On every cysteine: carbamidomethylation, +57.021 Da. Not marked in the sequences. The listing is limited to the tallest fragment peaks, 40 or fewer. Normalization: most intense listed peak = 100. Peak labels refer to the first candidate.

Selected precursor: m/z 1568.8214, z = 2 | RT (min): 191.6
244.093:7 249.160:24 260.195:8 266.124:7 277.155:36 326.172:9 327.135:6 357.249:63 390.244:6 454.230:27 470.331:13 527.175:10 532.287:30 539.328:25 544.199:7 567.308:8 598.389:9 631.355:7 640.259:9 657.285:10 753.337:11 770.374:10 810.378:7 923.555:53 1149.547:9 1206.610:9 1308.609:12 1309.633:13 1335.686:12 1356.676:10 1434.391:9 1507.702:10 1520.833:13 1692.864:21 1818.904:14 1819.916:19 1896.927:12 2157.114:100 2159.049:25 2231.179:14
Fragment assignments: {"y2 +IK": 260.20, "y3 +P": 357.25, "y4 +L": 470.33, "y5 +Q": 598.39, "y8 +PID": 923.56, "y19": 2231.18, "b2 +YL": 277.16, "b3 +I": 390.24, "b6-H2O": 631.36, "b17-H2O": 1896.93, "a2": 249.16, "PID internal": 326.17, "PIDQ internal": 454.23}
Candidate peptides:
  YLIATSEQPIAAFHQDEWLPIDQLPIK - 90%
Intensity explained: 40%; Backbone bonds with an ion: 8 of 26; Protein match: serine--tRNA ligase (G4VIZ9); Taxon: Schistosoma mansoni

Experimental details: The sample derives from Schistosoma mansoni. Sample details: material: male head; time: adult, 45 days after mouse infection; sex: male. Digestion enzyme: trypsin.